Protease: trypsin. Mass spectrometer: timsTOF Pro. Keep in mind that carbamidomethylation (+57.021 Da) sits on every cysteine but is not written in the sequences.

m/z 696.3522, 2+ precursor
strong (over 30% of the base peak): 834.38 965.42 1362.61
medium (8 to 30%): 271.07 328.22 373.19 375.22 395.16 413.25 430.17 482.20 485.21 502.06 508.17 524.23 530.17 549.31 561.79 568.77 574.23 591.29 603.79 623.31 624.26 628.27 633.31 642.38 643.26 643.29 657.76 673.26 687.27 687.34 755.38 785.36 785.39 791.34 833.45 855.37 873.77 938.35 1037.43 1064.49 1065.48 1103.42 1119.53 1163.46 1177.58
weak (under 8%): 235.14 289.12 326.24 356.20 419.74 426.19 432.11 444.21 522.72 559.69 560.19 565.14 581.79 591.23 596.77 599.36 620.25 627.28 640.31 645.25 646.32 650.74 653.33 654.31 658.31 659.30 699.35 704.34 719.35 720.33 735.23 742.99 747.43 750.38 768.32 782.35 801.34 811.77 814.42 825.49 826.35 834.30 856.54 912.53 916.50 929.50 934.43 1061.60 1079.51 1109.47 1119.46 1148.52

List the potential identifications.
TLLVMNEGVEMR
Conf.: 99%

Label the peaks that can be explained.
y8 965.42 | y7 834.38 | y9 iso1 1065.48 | y9 1064.49 | y10 1177.58 | b3 328.22 | y5 591.29 | precursor-H2O++ 687.34 | y9-NH3++ 524.23 | int LLV 326.24 | y6 720.33

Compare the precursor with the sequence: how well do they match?
The theoretical m/z is 696.3547, which gives an error of -3.6 ppm.

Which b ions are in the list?
b3.

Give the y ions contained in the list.
y5, y6, y7, y8, y9 and y10.